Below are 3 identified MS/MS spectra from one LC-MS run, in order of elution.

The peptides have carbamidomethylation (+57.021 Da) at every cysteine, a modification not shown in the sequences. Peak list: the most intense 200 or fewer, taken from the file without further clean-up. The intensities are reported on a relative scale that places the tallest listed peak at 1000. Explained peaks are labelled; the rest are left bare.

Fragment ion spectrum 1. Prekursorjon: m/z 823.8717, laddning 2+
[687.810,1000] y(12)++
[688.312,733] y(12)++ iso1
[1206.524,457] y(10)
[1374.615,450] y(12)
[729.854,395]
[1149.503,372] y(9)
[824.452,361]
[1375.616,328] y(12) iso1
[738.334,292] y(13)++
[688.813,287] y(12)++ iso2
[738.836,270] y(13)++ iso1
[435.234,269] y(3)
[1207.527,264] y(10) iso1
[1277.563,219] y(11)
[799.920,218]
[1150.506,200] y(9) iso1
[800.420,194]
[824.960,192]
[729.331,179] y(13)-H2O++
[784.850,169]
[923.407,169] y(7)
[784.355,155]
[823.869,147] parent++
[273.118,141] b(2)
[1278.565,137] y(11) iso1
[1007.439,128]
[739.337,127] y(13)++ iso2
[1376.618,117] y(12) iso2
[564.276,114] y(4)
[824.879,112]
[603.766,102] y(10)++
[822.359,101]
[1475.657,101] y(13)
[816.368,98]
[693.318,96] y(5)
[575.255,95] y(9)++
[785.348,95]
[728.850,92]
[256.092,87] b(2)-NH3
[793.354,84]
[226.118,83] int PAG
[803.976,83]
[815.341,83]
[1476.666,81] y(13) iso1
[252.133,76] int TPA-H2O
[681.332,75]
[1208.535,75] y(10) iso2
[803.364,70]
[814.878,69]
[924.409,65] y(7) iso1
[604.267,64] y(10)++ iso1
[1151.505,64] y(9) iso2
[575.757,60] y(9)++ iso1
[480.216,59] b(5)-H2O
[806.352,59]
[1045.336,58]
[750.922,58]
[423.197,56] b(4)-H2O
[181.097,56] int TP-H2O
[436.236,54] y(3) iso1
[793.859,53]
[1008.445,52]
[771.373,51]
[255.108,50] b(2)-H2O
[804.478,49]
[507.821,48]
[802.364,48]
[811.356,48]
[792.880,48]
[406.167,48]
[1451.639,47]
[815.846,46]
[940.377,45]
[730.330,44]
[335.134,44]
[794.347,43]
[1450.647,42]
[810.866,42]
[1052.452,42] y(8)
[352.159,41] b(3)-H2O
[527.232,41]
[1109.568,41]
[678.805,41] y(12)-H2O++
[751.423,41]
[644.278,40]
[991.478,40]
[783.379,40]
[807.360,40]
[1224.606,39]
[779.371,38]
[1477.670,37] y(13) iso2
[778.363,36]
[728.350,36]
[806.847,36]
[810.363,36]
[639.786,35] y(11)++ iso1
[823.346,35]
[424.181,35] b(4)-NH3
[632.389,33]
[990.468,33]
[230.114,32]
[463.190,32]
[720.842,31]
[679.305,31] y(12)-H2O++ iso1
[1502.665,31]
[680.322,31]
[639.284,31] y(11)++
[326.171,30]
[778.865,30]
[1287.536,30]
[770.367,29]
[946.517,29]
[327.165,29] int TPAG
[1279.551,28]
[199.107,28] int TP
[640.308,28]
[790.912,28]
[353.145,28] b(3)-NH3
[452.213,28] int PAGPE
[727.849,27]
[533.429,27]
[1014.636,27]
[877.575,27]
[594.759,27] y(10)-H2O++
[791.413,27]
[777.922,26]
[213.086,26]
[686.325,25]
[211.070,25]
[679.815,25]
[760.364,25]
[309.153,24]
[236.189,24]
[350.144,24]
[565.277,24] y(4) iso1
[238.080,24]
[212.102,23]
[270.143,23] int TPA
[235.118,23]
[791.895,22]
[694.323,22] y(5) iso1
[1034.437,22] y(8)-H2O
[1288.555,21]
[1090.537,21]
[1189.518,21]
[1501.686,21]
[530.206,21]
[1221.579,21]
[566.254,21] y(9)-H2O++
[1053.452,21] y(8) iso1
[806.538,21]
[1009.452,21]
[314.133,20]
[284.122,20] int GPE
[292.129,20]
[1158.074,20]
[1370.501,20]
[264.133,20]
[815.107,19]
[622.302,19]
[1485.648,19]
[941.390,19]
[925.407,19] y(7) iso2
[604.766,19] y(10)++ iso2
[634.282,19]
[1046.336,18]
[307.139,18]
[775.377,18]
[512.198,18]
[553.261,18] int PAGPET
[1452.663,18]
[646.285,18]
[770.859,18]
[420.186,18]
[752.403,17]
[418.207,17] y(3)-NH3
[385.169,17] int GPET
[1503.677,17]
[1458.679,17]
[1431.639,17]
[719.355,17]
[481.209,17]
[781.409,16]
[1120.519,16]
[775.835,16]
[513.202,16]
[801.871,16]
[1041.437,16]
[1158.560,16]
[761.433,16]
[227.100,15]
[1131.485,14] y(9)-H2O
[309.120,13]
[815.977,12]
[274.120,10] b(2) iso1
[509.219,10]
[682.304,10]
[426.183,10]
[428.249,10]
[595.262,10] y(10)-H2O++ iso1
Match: (carb)-QTPAGPETEEEPYR
Match probability: 99%
Other contenders: none
Precursor mass error: +4.2 ppm
Share of listed intensity explained: 58%
Protein match: Metaxin-1 (MTX1, Q13505)
Residues: 403-416
Observed mass: 1645.729 Da

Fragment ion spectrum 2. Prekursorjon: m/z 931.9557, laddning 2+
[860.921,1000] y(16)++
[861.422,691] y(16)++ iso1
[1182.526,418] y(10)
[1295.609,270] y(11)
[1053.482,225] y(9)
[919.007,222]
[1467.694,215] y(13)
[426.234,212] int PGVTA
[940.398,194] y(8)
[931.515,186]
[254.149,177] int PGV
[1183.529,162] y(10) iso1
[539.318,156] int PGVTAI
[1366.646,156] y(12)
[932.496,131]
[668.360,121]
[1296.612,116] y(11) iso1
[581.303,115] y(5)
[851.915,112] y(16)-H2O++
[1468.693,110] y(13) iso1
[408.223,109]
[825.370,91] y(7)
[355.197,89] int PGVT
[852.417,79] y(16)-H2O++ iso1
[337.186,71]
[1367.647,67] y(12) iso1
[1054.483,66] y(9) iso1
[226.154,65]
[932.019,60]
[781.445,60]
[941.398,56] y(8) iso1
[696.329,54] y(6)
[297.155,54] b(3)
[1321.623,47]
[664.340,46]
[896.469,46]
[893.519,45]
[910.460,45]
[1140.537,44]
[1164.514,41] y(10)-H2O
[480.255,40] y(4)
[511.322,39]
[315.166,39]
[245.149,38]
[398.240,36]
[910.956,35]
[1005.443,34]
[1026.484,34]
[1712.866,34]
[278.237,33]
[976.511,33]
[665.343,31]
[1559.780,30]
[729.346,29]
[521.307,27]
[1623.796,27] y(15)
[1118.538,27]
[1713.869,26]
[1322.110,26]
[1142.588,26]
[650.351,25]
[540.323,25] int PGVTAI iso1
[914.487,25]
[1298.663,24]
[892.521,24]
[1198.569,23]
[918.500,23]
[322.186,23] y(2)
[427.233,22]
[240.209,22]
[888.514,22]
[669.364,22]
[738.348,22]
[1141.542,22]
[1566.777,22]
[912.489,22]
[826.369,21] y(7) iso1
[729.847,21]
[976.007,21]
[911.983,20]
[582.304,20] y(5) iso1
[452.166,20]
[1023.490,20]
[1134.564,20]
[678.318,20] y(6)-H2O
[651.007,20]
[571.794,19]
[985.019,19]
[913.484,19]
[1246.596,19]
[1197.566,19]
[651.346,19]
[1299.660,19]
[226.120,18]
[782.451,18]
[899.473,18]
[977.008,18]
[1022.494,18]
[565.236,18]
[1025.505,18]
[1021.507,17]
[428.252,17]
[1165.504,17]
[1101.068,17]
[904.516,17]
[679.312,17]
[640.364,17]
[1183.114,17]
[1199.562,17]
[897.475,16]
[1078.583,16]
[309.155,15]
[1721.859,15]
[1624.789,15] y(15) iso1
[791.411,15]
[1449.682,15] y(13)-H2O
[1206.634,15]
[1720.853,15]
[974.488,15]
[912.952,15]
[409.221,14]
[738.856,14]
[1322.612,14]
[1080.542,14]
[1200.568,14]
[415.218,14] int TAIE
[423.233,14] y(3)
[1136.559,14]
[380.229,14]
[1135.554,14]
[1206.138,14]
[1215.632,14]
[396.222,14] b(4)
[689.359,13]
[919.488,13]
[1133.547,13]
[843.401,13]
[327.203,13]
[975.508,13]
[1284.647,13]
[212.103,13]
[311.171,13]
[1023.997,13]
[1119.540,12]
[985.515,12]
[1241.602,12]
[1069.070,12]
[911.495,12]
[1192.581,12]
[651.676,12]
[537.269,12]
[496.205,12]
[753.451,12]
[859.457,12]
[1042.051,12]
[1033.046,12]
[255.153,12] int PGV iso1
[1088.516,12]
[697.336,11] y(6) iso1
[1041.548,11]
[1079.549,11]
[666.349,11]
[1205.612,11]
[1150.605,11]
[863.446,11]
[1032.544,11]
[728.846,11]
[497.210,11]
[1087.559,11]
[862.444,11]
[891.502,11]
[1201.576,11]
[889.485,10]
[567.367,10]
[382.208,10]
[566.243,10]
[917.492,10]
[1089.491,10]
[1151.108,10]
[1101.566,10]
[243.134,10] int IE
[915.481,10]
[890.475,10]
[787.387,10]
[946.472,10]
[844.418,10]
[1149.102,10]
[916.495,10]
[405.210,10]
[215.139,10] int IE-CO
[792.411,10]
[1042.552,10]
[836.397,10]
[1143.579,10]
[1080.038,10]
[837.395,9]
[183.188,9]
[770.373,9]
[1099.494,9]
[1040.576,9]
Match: (carb)-VPGVTAIELDEDTGTFR
Match probability: 99%
Other contenders: none
Precursor mass error: -4.8 ppm
Share of listed intensity explained: 58%
Protein match: RNA-binding protein FXR1 (FXR1, P51114)
Residues: 247-263
Observed mass: 1861.897 Da

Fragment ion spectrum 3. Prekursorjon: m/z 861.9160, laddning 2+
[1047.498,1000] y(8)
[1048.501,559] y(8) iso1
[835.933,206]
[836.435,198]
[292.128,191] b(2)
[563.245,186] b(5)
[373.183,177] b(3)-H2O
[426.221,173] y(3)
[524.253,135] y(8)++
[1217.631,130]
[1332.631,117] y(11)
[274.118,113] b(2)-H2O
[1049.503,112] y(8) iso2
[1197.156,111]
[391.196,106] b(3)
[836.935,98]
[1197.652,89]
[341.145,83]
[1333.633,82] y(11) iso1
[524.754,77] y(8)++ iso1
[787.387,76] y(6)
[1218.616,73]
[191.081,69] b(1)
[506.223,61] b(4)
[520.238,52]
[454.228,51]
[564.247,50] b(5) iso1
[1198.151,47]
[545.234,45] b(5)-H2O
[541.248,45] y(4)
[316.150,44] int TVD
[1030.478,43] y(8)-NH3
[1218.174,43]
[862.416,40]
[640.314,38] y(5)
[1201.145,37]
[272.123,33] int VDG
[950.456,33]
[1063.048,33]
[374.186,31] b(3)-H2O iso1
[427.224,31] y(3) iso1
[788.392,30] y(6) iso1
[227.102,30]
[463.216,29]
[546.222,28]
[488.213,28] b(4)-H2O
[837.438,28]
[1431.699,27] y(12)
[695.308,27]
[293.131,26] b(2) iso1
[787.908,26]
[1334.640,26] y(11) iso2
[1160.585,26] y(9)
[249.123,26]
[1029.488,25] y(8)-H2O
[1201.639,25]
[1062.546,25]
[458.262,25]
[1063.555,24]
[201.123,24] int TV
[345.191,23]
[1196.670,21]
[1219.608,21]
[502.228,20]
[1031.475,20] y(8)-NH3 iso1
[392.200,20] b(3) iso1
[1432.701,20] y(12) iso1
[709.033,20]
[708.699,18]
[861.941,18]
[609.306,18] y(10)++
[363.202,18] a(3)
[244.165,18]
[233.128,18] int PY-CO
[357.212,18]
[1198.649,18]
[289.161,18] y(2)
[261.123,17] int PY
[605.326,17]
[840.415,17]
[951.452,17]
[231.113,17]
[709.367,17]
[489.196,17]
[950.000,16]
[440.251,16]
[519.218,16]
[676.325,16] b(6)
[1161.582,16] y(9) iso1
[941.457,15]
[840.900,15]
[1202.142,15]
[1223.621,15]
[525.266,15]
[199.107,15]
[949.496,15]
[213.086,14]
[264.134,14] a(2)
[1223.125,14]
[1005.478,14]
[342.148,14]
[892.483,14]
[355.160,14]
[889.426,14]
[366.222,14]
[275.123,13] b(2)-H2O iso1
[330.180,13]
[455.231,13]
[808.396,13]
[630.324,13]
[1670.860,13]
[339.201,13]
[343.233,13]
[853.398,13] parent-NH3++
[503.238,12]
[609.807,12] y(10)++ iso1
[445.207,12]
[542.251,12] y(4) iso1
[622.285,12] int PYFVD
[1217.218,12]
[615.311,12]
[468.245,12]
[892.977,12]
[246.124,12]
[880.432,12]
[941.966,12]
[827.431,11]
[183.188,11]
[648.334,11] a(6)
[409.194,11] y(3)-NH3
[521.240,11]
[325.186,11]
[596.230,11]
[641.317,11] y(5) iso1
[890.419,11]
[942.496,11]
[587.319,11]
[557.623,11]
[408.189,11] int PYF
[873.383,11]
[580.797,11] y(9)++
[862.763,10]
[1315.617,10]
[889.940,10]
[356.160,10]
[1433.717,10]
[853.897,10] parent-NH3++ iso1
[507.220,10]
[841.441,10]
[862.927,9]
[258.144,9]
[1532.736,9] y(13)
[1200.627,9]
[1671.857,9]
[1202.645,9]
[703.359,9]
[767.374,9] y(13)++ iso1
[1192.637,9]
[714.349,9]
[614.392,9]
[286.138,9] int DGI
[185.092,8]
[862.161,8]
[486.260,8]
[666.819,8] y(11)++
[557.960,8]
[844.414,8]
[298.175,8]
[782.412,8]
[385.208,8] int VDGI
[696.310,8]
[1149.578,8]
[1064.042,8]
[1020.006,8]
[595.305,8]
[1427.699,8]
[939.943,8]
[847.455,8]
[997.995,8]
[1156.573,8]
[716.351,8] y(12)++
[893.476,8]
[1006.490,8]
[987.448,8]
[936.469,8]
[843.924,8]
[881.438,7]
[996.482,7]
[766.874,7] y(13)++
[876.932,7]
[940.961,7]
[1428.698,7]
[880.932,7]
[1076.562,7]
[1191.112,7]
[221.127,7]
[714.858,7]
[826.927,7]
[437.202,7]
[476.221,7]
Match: (carb)-FTVDGIPYFVDHNR
Match probability: 99%
Other contenders: none
Precursor mass error: +0.7 ppm
Share of listed intensity explained: 59%
Protein match: E3 ubiquitin-protein ligase Itchy homolog (ITCH, Q96J02)
Residues: 488-501
Observed mass: 1721.817 Da

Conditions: Sample source (organism): Homo sapiens. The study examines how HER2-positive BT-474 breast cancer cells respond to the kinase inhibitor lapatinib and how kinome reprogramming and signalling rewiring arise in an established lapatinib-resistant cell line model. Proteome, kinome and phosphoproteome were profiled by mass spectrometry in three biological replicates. Experimental condition: strain: BT-474; material: cultured breast cancer cells; extract: full proteome, hydrophilic strong anion exchange fractionation; fraction: 18. The digesting enzyme was trypsin. The technique used to fragment the peptides was HCD.